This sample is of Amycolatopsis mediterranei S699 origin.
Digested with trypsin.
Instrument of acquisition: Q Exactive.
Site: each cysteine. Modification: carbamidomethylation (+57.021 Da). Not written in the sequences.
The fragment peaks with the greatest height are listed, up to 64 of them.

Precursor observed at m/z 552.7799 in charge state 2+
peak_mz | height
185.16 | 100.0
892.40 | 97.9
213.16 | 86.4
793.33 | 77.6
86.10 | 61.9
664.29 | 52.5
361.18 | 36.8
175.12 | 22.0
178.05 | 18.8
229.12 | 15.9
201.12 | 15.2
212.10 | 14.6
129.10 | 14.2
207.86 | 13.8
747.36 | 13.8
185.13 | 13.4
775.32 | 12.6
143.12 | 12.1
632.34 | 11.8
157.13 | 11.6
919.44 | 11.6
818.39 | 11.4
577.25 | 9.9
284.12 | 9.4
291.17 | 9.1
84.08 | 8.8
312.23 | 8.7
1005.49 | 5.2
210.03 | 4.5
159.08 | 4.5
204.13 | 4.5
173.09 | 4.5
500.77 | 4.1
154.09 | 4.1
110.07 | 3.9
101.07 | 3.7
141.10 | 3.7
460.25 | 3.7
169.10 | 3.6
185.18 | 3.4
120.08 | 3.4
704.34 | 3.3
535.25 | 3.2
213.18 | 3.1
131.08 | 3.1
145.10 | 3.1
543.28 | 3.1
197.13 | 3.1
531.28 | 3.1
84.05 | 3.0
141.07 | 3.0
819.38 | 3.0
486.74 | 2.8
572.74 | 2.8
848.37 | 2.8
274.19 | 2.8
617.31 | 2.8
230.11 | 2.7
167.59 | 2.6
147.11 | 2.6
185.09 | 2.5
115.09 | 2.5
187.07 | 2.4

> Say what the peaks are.
84.05 -> immonium E-H2O | 86.10 -> immonium L/I | 159.08 -> GE-CO internal | 175.12 -> y(1) | 185.16 -> a(2) | 187.07 -> GE internal | 201.12 -> VE-CO internal | 213.16 -> b(2) | 229.12 -> VE internal | 312.23 -> b(3) | 361.18 -> y(3) | 577.25 -> y(5) | 664.29 -> y(6) | 775.32 -> y(7)-H2O | 793.33 -> y(7) | 892.40 -> y(8) | 1005.49 -> y(9)

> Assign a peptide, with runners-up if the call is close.
VLVESTDGER (very high, 99%)

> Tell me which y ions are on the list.
y1, y3, y5, y6, y7, y8 and y9.

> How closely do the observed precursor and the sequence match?
A theoretical m/z of 552.7802 puts the error at -0.6 ppm.

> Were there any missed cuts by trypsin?
No site was missed.